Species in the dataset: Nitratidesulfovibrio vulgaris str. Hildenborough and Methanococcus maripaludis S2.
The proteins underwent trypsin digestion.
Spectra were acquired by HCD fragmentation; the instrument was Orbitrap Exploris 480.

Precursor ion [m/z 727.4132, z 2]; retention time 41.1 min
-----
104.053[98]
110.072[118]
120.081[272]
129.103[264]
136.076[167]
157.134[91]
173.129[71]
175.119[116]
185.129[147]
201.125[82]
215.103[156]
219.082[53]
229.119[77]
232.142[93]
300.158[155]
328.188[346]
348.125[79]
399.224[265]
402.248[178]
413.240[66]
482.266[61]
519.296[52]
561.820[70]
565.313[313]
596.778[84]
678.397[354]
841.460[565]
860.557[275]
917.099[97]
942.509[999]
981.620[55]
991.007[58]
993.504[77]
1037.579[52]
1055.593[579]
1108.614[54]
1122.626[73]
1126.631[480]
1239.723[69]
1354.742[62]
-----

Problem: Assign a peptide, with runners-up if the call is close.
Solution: {"VDIALTYIYGIGR": "99%"}

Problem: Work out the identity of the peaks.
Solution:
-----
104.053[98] ?
110.072[118] ?
120.081[272] ?
129.103[264] ?
136.076[167] Y immonium
157.134[91] internal IA-CO
173.129[71] ?
175.119[116] y1
185.129[147] internal IA
201.125[82] internal DI-CO
215.103[156] b2
219.082[53] ?
229.119[77] internal DI
232.142[93] y2
300.158[155] internal DIA
328.188[346] b3
348.125[79] ?
399.224[265] b4
402.248[178] y4
413.240[66] internal DIAL
482.266[61] ?
519.296[52] y9-H2O++
561.820[70] ?
565.313[313] y5
596.778[84] ?
678.397[354] y6
841.460[565] y7
860.557[275] ?
917.099[97] ?
942.509[999] y8
981.620[55] ?
991.007[58] ?
993.504[77] ?
1037.579[52] y9-H2O
1055.593[579] y9
1108.614[54] y10-H2O
1122.626[73] ?
1126.631[480] y10
1239.723[69] y11
1354.742[62] y12
-----

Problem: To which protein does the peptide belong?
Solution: Small ribosomal subunit protein uS13 (rpsM, Q72CF7, Nitratidesulfovibrio vulgaris), residues 15 to 27.